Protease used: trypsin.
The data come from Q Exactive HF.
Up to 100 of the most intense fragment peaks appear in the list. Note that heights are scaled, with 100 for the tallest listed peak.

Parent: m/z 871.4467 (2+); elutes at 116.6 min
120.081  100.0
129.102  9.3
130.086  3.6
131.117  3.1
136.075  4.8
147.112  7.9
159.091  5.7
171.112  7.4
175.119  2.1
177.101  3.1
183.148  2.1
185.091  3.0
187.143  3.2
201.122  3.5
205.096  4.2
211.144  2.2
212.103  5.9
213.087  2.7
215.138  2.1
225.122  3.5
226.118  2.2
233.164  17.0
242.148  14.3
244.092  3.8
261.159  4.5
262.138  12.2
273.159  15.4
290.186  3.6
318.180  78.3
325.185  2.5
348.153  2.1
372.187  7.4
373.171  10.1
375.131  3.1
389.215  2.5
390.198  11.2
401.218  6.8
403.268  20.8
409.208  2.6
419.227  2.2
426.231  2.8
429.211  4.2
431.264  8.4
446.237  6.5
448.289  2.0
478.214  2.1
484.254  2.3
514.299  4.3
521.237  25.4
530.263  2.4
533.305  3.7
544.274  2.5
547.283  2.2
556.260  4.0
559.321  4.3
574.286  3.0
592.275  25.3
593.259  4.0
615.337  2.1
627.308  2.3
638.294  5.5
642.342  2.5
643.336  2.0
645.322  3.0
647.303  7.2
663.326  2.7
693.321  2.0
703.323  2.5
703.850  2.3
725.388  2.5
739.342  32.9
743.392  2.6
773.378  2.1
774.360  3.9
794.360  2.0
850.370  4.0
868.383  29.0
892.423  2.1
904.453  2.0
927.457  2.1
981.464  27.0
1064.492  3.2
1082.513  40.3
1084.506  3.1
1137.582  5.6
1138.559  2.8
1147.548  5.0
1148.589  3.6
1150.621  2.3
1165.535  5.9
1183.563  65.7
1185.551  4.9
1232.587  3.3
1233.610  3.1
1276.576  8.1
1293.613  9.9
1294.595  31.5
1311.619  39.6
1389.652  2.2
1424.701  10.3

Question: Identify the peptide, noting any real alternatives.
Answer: LGFIQTTLEFAMQDK 0.99

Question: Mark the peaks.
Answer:
- 120.081: immonium F
- 318.180: b3+
- 1183.563: y10+
- 1082.513: y9+
- 1311.619: y11+
- 739.342: y6+
- 1294.595: y11-NH3+
- 868.383: y7+
- 981.464: y8+
- 521.237: y4+
- 592.275: y5+
- 403.268: a4+
- 233.164: internal-FI-CO
- 242.148: internal-IQ
- 262.138: y2+
- 390.198: y3+
- 1424.701: y12+
- 373.171: y3-NH3+
- 1293.613: y11-H2O+
- 129.102: y1-H2O+
- 431.264: b4+
- 147.112: y1+
- 171.112: b2+
- 372.187: y3-H2O+
- 647.303: y11-H2O++
- 446.237: internal-GFIQ
- 261.159: internal-FI
- 559.321: b5+
- 205.096: internal-GF
- 850.370: y7-H2O+
- 244.092: internal-QD
- 130.086: y1-NH3+
- 290.186: a3+
- 187.143: internal-TL-CO
- 375.131: internal-MQD
- 177.101: internal-GF-CO
- 389.215: internal-FIQ
- 703.850: y12-H2O++
- 348.153: internal-EFA
- 215.138: internal-TL
- 643.336: b6-NH3+